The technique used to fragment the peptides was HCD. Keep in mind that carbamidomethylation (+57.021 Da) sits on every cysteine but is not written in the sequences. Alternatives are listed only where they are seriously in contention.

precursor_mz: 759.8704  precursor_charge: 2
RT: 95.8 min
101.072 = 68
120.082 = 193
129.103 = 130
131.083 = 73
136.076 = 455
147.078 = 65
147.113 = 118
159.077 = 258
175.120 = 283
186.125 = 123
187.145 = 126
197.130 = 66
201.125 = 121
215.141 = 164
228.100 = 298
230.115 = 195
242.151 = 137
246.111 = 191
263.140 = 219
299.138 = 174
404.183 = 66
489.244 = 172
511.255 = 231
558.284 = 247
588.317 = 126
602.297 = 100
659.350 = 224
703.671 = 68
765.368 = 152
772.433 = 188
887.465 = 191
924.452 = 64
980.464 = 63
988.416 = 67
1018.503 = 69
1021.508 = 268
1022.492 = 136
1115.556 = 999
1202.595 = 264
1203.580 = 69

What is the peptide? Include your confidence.
SASASPMDIAVQEGR
Certainty: near certain, 99%

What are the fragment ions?
101.072,immonium Q
131.083,a2+
159.077,b2+
175.120,y1+
228.100,b3-H2O+
230.115,internal ASA
246.111,b3+
299.138,b4-H2O+
404.183,b5+
489.244,y4+
558.284,y10++
588.317,y5+
659.350,y6+
772.433,y7+
887.465,y8+
1018.503,y9+
1115.556,y10+
1202.595,y11+

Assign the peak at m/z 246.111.
That's b3+ at m/z 246.111, in other words the first 3 residues (SAS), charge 1+.

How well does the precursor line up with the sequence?
The theoretical value, m/z 759.8645, yields a relative error of +7.8 ppm.

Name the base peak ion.
The peak at m/z 1115.556 is the ion y10+, which here means the last 10 residues (PMDIAVQEGR), charge 1+.